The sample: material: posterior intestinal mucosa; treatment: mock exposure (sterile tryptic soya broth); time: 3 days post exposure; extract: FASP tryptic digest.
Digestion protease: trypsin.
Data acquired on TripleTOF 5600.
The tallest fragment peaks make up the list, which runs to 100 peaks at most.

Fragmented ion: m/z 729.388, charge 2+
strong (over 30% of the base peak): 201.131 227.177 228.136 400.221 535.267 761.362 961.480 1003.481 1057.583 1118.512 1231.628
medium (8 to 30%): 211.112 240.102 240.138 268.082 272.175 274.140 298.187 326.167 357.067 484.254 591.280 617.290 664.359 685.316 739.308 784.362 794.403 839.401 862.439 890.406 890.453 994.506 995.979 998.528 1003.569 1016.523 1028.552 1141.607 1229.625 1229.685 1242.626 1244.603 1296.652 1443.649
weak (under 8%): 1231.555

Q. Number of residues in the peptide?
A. It has 13 residues.

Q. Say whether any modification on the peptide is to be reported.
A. The answer is no.

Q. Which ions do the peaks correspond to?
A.
y5: 535.267
y7 +PE: 761.362
y8 +E: 890.406
y9 +L: 1003.481
y10 +D: 1118.512
b2 +LL: 227.177

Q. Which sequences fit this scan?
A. LLLDLEPEAESTK
Probability correct: 99%

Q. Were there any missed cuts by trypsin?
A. No, none.

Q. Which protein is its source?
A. Golgi phosphoprotein 3b (LOC110537006, A0A060Y4N9), residues 263 to 275; it is shared, with other genes numbering 1.

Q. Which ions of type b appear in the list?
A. b2.

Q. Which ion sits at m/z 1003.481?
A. m/z: 1003.481 | Ion: y9 | Description: the last 9 residues (LEPEAESTK), charge 1+